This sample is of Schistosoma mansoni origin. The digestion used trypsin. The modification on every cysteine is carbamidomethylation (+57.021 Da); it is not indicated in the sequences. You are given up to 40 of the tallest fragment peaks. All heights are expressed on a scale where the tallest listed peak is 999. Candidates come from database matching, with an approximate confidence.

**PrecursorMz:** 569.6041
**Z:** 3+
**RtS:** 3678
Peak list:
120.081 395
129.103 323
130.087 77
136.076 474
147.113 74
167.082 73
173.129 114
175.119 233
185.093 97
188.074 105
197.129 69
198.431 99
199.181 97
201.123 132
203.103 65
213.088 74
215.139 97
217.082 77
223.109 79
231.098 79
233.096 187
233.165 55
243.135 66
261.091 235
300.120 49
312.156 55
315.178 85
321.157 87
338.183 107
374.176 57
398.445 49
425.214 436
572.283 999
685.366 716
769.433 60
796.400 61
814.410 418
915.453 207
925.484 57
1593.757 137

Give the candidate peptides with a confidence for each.
MELSETTTEIFSYR - secure, 99%

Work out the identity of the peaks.
120.081: imm F
136.076: imm Y
173.129: internal-LS-CO
175.119: y1
185.093: internal-TT-H2O
201.123: internal-LS
203.103: internal-TT
213.088: internal-ET-H2O
215.139: internal-EL-CO
217.082: internal-SE
231.098: internal-ET
233.096: a2
243.135: internal-EL
261.091: b2
321.157: y2-NH3
338.183: y2
374.176: b3
425.214: y3
572.283: y4
685.366: y5
796.400: y6-H2O
814.410: y6
915.453: y7